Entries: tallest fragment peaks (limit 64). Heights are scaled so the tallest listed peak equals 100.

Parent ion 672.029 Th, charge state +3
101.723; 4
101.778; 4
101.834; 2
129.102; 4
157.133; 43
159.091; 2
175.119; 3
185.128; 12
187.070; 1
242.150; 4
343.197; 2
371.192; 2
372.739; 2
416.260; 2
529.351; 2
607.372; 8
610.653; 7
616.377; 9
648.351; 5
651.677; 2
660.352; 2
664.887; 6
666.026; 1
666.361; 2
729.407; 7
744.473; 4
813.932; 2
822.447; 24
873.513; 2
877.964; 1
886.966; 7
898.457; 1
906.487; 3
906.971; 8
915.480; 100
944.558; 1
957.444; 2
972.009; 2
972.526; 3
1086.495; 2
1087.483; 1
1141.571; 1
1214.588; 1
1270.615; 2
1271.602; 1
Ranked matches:
1. AIGEWEDRLAEKSLLQR: confident
Modified residues: none; Cleavages seen: 15 of 16; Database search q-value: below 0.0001; Protein: Transcriptional regulator, MarR family with acetyltransferase activity (Amuc_0834, B2UQD2); Protein positions: 136-152; Organism: Akkermansia muciniphila; Residues whose order the peaks leave open: L15-Q16
Annotated peaks: [(915.48, "y15 2+"), (157.13, "a2"), (822.45, "y13 2+"), (185.13, "b2"), (616.38, "y5"), (906.97, "y15-NH3 2+"), (607.37, "y10 2+"), (729.41, "y12 2+"), (886.97, "y14 2+"), (610.65, "y15 3+"), (664.89, "y11 2+"), (648.35, "y16 3+"), (242.15, "b3"), (744.47, "y6"), (175.12, "y1"), (873.51, "y7"), (416.26, "y3"), (529.35, "y4"), (813.93, "y13-NH3 2+"), (666.36, "p-H2O 3+ 13C"), (371.19, "b4"), (343.20, "a4"), (957.44, "b8"), (159.09, "immonium W"), (372.74, "y6 2+"), (1270.62, "b11"), (877.96, "y14-H2O 2+"), (187.07, "int. GE"), (666.03, "p-H2O 3+"), (1141.57, "b10"), (944.56, "y8")]

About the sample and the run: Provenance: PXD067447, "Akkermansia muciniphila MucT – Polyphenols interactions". The sample is from Akkermansia muciniphila ATCC BAA-835. Experimental condition: strain: MucT (ATCC BAA-835); material: cells; medium: basal medium; treatment: vehicle control; time: 21 h. The digestion used trypsin. Setup: Orbitrap Exploris 480, HCD.